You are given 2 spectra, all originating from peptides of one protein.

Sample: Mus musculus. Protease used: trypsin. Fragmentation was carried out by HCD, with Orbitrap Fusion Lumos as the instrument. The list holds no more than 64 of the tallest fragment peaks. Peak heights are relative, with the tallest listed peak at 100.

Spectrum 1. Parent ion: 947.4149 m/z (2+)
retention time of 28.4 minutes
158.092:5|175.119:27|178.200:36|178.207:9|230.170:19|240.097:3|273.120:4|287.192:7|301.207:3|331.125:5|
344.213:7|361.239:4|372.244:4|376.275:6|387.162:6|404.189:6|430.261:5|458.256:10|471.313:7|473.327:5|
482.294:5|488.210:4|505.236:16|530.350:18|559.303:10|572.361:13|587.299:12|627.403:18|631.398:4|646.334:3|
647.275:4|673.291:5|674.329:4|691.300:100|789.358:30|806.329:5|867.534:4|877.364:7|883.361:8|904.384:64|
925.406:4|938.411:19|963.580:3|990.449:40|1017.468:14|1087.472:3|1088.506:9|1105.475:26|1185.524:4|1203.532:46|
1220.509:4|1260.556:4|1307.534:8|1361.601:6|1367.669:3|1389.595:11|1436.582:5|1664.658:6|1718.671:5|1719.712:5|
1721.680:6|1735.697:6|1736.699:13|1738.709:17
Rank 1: (+229.16)-GGNESDDLAN(+0.98)GETGGDR (99%)
Fragment ions:
* 158.092 = y1-NH3
* 175.119 = y1
* 230.170 = cleaved tag
* 273.120 = y2-NH3
* 287.192 = b1
* 331.125 = internal-NES
* 344.213 = b2
* 387.162 = y4-NH3
* 404.189 = y4
* 430.261 = a3
* 458.256 = b3
* 488.210 = y5-NH3
* 505.236 = y5
* 559.303 = a4
* 587.299 = b4
* 646.334 = a5
* 673.291 = y7-H2O
* 674.329 = b5
* 691.300 = y7
* 789.358 = b6
* 806.329 = y8
* 877.364 = y9
* 904.384 = b7
* 938.411 = prec-H2O^2
* 990.449 = y10
* 1017.468 = b8
* 1087.472 = y11-H2O
* 1088.506 = b9
* 1105.475 = y11
* 1185.524 = b10-H2O
* 1203.532 = b10
* 1220.509 = y12
* 1260.556 = b11
* 1307.534 = y13
* 1361.601 = a12
* 1389.595 = b12
* 1436.582 = y14
* 1719.712 = b16

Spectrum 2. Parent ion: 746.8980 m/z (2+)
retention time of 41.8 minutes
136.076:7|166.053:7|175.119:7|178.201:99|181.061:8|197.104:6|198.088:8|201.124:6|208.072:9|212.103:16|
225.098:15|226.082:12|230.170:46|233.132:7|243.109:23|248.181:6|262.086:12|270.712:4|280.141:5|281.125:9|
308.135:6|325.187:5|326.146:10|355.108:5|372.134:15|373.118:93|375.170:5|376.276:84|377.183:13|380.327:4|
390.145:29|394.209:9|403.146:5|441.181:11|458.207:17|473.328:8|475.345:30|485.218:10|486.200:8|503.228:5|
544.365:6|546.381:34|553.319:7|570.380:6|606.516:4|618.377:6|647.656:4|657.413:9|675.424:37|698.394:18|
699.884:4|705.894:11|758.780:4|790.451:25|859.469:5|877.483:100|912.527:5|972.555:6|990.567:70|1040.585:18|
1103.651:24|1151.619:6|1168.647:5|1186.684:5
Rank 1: QNM(+15.99)ILSDEAVK(+229.16) (99%)
Fragment ions:
* 201.124 = internal-LS
* 225.098 = b2-H2O
* 226.082 = b2-NH3
* 230.170 = cleaved tag
* 243.109 = b2
* 262.086 = internal-NM(+15.99)
* 326.146 = b3-CH4SO
* 372.134 = b3-H2O
* 373.118 = b3-NH3
* 375.170 = internal-NM(+15.99)I
* 376.276 = y1
* 390.145 = b3
* 403.146 = internal-SDEA
* 475.345 = y2
* 485.218 = b4-H2O
* 486.200 = b4-NH3
* 503.228 = b4
* 546.381 = y3
* 657.413 = y4-H2O
* 675.424 = y4
* 790.451 = y5
* 859.469 = y6-H2O
* 877.483 = y6
* 972.555 = y7-H2O
* 990.567 = y7
* 1103.651 = y8
* 1186.684 = y9-CH4SO

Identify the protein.
Transport and Golgi organization protein 1 homolog (Mia3, Q8BI84).